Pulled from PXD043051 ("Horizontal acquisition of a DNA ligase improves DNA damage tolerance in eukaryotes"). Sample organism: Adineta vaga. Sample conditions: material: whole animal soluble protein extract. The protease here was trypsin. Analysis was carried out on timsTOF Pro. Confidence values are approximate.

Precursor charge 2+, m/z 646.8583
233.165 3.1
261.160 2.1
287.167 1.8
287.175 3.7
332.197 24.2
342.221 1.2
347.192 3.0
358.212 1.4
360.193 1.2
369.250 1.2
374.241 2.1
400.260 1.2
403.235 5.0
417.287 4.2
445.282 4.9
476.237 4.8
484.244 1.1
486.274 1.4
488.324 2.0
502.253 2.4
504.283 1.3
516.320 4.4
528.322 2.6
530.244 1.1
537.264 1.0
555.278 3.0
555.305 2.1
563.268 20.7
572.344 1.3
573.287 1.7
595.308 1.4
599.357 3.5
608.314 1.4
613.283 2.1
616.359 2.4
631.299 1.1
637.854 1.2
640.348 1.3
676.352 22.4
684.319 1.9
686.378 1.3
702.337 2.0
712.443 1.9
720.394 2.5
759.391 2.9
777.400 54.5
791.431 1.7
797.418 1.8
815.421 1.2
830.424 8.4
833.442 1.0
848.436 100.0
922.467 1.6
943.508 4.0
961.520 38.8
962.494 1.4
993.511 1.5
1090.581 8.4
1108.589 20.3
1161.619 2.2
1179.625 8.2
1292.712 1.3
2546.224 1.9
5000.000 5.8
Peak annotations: {"y(3)": 347.192, "y(4)": 476.237, "y(5)": 563.268, "y(6)": 676.352, "y(7)": 777.400, "y(8)": 848.436, "y(9)": 961.520, "y(10)": 1108.589, "y(11)": 1179.625, "b(3)": 332.197, "b(4)": 445.282, "b(5)": 516.320, "y(7)-H2O": 759.391, "y(8)-H2O": 830.424, "y(9)-H2O": 943.508, "y(10)-H2O": 1090.581, "y(11)-H2O": 1161.619, "b(6)-H2O": 599.357, "b(7)-H2O": 712.443, "a(4)": 417.287, "a(5)": 488.324, "precursor-H2O²⁺": 637.854, "precursor": 1292.712, "int FL-CO": 233.165, "int FL": 261.160, "int AFLA": 403.235}
First choice: LAFLATLSEAEK - 0.99
Formula: C59H97N13O19 | Calculated monoisotopic mass: 1291.7024 Da | Explained intensity: 84% | Precursor neutral mass: 1291.702 Da | Stretches of unproven order: A10-K12